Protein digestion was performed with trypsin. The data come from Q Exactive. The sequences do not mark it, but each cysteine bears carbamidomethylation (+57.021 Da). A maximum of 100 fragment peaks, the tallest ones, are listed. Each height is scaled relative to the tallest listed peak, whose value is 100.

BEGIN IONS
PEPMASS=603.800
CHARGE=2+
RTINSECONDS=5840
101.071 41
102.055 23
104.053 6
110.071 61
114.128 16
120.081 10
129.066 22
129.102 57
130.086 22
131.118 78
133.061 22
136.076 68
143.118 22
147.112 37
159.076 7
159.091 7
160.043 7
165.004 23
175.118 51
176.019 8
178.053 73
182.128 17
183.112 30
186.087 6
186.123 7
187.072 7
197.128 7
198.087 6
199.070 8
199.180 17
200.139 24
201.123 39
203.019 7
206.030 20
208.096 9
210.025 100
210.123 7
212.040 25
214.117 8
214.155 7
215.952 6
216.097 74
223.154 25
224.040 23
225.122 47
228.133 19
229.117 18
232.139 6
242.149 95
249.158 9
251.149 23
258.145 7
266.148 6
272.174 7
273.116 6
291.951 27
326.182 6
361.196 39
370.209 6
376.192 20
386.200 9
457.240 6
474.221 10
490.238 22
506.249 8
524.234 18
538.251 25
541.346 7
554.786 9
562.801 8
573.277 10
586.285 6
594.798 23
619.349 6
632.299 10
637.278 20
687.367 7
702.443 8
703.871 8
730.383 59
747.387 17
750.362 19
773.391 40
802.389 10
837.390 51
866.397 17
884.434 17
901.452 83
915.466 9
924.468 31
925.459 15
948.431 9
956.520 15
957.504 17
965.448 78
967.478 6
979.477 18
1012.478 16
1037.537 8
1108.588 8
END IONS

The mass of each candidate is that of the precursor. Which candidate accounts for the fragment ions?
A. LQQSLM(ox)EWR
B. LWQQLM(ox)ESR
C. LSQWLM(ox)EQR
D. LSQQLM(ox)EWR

The peptide is LQQSLM(ox)EWR (A). b and y ion matches: 10 for A, 1 for B, 2 for C and 7 for D.

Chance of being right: 99%
Marked peaks:
mz,ion
101.07,immonium Q
102.06,immonium E
104.05,immonium M
159.09,immonium W
175.12,y1
214.16,a2
225.12,b2-NH3
242.15,b2
361.20,y2
370.21,b3
457.24,b4
474.22,y7-H2O++
490.24,y3
538.25,y8-H2O++
573.28,y4-CH4SO
594.80,prec-H2O++
637.28,y4
750.36,y5
773.39,y6-CH4SO
837.39,y6
901.45,y7-CH4SO
948.43,y7-NH3
965.45,y7